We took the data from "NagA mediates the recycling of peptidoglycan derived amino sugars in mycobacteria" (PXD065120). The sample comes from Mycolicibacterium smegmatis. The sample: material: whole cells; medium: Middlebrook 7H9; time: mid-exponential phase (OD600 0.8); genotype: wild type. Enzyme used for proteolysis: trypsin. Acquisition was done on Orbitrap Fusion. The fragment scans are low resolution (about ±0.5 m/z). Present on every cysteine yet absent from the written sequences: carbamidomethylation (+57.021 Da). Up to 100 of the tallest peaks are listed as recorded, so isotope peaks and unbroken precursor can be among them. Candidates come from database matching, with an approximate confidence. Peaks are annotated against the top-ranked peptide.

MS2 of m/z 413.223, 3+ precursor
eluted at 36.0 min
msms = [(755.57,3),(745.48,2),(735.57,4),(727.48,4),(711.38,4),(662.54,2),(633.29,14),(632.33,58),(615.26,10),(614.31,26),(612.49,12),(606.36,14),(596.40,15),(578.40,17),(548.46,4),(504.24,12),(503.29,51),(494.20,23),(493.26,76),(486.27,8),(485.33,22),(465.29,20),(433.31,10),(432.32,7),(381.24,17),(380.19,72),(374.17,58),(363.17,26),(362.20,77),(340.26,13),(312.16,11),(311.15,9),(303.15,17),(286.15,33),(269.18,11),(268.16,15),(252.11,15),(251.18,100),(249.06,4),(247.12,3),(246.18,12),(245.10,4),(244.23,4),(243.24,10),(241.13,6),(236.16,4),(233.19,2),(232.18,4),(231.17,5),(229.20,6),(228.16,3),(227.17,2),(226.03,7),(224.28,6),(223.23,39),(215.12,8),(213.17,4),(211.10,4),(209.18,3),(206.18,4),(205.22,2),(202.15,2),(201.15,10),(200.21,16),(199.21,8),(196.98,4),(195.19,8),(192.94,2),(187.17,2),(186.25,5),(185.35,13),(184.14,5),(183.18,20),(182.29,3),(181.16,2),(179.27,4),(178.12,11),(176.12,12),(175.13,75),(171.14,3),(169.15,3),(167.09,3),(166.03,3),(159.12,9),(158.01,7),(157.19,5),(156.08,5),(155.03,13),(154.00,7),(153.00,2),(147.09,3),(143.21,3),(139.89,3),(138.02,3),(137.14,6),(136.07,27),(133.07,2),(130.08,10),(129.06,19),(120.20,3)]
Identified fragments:
175.13  y1 +R
303.15  y2 +Q
374.17  y3 +A
503.29  y4 +E
632.33  y5 +E
745.48  y6 +I
251.18  b2 +HL
380.19  b3 +E
493.26  b4 +L
606.36  b5 +I
286.15  y2-NH3
614.31  y5-H2O
362.20  b3-H2O
223.23  a2
465.29  a4
485.33  y8-H2O^2+ or y4-H2O
363.17  b3-H2O M+1
381.24  b3 M+1
504.24  y4 M+1
615.26  y5-H2O M+1
633.29  y5 M+1
Candidate: HLELIEEAQR 0.99
Modifications: none
Theoretical neutral mass: 1236.6463 Da
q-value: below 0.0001
Measured neutral mass: 1236.647 Da
Order not shown by the fragments: H1-L2